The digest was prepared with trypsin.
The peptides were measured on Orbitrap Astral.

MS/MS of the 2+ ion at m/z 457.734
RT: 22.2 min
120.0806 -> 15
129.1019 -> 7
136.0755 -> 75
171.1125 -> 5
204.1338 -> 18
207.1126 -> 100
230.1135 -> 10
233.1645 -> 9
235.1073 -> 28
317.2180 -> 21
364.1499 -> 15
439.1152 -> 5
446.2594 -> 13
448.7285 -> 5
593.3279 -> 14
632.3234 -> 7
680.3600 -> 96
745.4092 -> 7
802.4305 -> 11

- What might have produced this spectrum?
  #1 AYSFELGK (prob. 0.99)

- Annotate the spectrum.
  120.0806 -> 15 imm(F)
129.1019 -> 7 y1-H2O
136.0755 -> 75 imm(Y)
171.1125 -> 5 internal-LG
204.1338 -> 18 y2
207.1126 -> 100 a2
230.1135 -> 10 ?
233.1645 -> 9 ?
235.1073 -> 28 b2
317.2180 -> 21 y3
364.1499 -> 15 internal-SFE
439.1152 -> 5 ?
446.2594 -> 13 y4
448.7285 -> 5 parent-H2O²⁺
593.3279 -> 14 y5
632.3234 -> 7 ?
680.3600 -> 96 y6
745.4092 -> 7 ?
802.4305 -> 11 ?

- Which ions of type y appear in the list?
  y2, y3, y4, y5 and y6.

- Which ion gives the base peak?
  What appears at m/z 207.1126 is a2, namely the first 2 residues (AY), charge 1+, minus CO.